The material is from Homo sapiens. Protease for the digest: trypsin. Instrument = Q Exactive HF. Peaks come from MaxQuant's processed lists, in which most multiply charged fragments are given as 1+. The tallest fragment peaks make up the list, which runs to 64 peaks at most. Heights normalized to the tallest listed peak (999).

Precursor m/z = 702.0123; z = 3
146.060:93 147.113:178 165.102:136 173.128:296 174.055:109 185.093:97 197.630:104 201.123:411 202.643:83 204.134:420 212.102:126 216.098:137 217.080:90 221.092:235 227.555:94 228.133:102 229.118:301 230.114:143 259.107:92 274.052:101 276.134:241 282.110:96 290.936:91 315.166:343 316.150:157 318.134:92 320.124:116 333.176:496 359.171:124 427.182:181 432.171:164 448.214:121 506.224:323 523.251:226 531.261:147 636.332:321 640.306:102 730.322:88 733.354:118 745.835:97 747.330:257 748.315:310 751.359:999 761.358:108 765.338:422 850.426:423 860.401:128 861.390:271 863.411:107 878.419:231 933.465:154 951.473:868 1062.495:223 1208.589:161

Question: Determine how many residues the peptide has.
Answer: Its length is 18 residues.

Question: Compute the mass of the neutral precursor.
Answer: With 1.00728 as the proton mass, (m/z − 1.00728) × 3 = 2103.015 Da.

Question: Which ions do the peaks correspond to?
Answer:
y1 +K	147.113
y2 +G	204.134
y3 +E	333.176
y4 +W(kyn)	523.251
y5 +L	636.332
y6 +D	751.359
y7 +V	850.426
y8 +T	951.473
b2 +YG	221.092
b4 +IN	448.214
b7 +TTD	765.338
b8 +I	878.419
y3-H2O	315.166
y3-NH3	316.150
y4-NH3	506.224
y6-H2O	733.354
y8-H2O	933.465
y10-H2O	1208.589
b7-H2O	747.330
b7-NH3	748.315
b8-NH3	861.390
int. TV-CO	173.128
int. TV	201.123
int. QT-H2O	212.102
int. NT	216.098
int. TD	217.080
int. IN	228.133
int. DI	229.118
int. QT	230.114
int. FQ	276.134
int. W(kyn)E	320.124
int. NTTD	432.171

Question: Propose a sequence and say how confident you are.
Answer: YGINTTDIFQTVDLW(kyn)EGK
Assignment confidence: 0.90

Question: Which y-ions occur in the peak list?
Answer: y1, y2, y3, y4, y5, y6, y7 and y8.

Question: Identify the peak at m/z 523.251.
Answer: The signal at m/z 523.251 corresponds to y4, namely the last 4 residues (WEGK), charge 1+.